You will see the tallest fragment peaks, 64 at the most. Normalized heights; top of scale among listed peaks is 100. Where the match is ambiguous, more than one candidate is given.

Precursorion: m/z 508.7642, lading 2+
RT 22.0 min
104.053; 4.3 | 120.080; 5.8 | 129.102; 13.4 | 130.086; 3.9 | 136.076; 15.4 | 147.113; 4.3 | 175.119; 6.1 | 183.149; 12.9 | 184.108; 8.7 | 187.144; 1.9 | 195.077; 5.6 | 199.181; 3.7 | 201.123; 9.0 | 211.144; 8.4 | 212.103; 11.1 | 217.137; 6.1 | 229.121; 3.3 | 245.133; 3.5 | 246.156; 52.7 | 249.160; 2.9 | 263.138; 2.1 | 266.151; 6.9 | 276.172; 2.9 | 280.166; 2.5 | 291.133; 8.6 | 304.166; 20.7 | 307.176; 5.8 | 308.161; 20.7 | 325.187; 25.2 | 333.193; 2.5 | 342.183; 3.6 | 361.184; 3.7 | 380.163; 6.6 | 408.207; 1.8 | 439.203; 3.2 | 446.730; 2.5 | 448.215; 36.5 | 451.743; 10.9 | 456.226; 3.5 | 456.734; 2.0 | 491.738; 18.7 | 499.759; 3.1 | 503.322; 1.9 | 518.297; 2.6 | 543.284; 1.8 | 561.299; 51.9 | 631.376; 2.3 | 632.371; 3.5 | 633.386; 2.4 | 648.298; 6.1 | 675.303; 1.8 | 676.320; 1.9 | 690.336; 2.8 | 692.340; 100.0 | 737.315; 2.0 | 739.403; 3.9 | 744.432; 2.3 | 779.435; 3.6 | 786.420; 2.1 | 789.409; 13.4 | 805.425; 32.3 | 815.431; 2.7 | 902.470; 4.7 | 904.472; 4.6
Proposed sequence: NPIMLSDAR
Estimated probability: 99%
Formula: C42H73N13O14S; Share of listed intensity explained: 69%; Bonds covered: 8 of 8; Measured neutral mass: 1015.514 Da; Order taken from the database: none
Peak assignments:
104.053; 4.3 Imm-M | 120.080; 5.8 none | 129.102; 13.4 none | 130.086; 3.9 none | 136.076; 15.4 none | 147.113; 4.3 none | 175.119; 6.1 y1 | 183.149; 12.9 internal PI-CO | 184.108; 8.7 a2 | 187.144; 1.9 none | 195.077; 5.6 b2-NH3 | 199.181; 3.7 none | 201.123; 9.0 internal LS | 211.144; 8.4 internal PI | 212.103; 11.1 b2 | 217.137; 6.1 internal IM-CO | 229.121; 3.3 none | 245.133; 3.5 internal IM | 246.156; 52.7 y2 | 249.160; 2.9 none | 263.138; 2.1 none | 266.151; 6.9 none | 276.172; 2.9 none | 280.166; 2.5 none | 291.133; 8.6 none | 304.166; 20.7 none | 307.176; 5.8 b3-H2O | 308.161; 20.7 b3-NH3 | 325.187; 25.2 b3 | 333.193; 2.5 none | 342.183; 3.6 internal PIM | 361.184; 3.7 y3 | 380.163; 6.6 none | 408.207; 1.8 none | 439.203; 3.2 b4-NH3 | 446.730; 2.5 none | 448.215; 36.5 y4 | 451.743; 10.9 y8++ | 456.226; 3.5 b4 | 456.734; 2.0 none | 491.738; 18.7 none | 499.759; 3.1 p-H2O++ | 503.322; 1.9 none | 518.297; 2.6 none | 543.284; 1.8 y5-H2O | 561.299; 51.9 y5 | 631.376; 2.3 none | 632.371; 3.5 none | 633.386; 2.4 none | 648.298; 6.1 none | 675.303; 1.8 none | 676.320; 1.9 none | 690.336; 2.8 none | 692.340; 100.0 y6 | 737.315; 2.0 none | 739.403; 3.9 none | 744.432; 2.3 none | 779.435; 3.6 none | 786.420; 2.1 none | 789.409; 13.4 none | 805.425; 32.3 y7 | 815.431; 2.7 none | 902.470; 4.7 y8 | 904.472; 4.6 none

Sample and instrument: The study covers Cellulophaga lytica and Pseudosulfitobacter pseudonitzschiae. enzyme=trypsin. Note that the data were acquired on Orbitrap Exploris 480 with HCD fragmentation.